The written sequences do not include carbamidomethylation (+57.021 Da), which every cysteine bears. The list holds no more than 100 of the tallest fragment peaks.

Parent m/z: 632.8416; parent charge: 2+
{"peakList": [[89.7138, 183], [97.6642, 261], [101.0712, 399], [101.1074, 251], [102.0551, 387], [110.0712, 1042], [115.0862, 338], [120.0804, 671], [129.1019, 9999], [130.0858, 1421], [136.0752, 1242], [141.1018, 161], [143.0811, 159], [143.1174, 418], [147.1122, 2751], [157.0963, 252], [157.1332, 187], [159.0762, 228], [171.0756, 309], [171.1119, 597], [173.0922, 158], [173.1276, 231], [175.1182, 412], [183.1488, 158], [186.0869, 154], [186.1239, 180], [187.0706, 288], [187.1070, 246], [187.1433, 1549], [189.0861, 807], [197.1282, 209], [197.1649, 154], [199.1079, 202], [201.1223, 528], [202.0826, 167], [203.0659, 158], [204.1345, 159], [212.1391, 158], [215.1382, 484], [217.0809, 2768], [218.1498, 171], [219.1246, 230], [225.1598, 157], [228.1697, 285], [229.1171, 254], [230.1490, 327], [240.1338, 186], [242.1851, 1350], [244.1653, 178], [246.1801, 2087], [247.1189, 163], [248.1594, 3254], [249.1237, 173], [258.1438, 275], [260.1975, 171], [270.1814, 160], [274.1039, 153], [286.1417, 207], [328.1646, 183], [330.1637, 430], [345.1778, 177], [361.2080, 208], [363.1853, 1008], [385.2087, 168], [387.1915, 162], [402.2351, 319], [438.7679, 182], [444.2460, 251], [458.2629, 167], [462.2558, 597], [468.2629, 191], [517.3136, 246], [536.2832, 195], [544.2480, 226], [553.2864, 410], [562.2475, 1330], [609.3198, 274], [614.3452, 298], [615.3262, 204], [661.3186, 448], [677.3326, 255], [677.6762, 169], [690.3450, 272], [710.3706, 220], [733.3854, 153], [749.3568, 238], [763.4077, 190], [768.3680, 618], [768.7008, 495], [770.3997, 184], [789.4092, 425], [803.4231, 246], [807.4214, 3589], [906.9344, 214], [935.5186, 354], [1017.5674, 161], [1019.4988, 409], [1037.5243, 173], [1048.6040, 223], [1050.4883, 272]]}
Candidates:
  SELKPTFTDVK [0.99]
Molecular formula: C57H93N13O19
Matched intensity: 54%
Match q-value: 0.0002
Precursor neutral mass: 1263.669 Da
Order taken from the database: S1-E2
Annotated peaks: 147.11 (y_1 +K); 246.18 (y_2 +V); 361.21 (y_3 +D); 462.26 (y_4 +T); 609.32 (y_5 +F); 710.37 (y_6 +T); 807.42 (y_7 +P); 935.52 (y_8 +K); 468.26 (y_8++); 1048.60 (y_9 +L); 217.08 (b_2 +SE); 330.16 (b_3 +L); 458.26 (b_4 +K); 803.42 (b_7 +PTF); 1019.50 (b_9 +TD); 129.10 (y_1-H2O); 130.09 (y_1-NH3); 228.17 (y_2-H2O); 444.25 (y_4-H2O); 789.41 (y_7-H2O); 189.09 (a_2); 562.25 (internal PTFTD); 661.32 (internal PTFTDV); 101.11 (immonium K); 102.06 (immonium E); 120.08 (immonium F)

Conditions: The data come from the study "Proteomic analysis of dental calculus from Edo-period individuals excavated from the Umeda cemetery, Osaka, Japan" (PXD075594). Recorded for this sample: organism: Homo sapiens; material: dental calculus (archaeological). enzyme=trypsin. MS instrument: Q Exactive Plus | fragmentation: HCD.